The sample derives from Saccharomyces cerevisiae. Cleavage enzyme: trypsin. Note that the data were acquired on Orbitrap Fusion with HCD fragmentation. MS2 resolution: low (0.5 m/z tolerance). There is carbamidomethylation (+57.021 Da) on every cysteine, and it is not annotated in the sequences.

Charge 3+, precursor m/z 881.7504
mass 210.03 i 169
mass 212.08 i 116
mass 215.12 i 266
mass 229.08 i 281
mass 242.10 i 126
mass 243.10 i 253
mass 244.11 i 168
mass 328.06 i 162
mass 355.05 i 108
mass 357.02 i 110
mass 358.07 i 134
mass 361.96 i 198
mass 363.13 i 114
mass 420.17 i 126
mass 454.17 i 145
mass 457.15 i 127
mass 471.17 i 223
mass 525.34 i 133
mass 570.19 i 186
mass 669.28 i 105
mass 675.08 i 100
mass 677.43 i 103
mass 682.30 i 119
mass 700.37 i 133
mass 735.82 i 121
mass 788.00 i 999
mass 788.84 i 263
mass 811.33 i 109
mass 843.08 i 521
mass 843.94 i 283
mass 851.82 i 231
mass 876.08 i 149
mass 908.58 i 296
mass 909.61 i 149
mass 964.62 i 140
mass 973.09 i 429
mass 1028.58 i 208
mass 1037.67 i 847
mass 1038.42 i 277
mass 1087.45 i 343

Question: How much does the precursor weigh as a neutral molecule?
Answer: Take the m/z, subtract 1.00728, multiply what remains by 3, and you get 2642.229 Da.

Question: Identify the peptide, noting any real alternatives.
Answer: LENNVEEIQPEQAETNKQEGTDK - 99%

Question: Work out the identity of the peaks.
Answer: 420.17 is y4, 677.43 is y6 +QE, 675.08 is y12++, 788.00 is y14++ +PE, 851.82 is y15++ +Q, 908.58 is y16++ +I, 973.09 is y17++ +E, 1037.67 is y18++ +E, 1087.45 is y19++ +V, 243.10 is b2 +LE, 357.02 is b3 +N, 471.17 is b4 +N, 570.19 is b5 +V, 843.08 is y15-H2O++, 1028.58 is y18-H2O++, 454.17 is b4-NH3, 682.30 is b6-NH3, 811.33 is b7-NH3, 215.12 is a2, 876.08 is precursor-H2O+++

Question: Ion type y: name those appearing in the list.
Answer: y4, y6, y12, y14, y15, y16, y17, y18 and y19.

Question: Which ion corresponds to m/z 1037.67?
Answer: m/z 1037.67 is assigned as y18++, that is, the last 18 residues (EEIQPEQAETNKQEGTDK), charge 2+.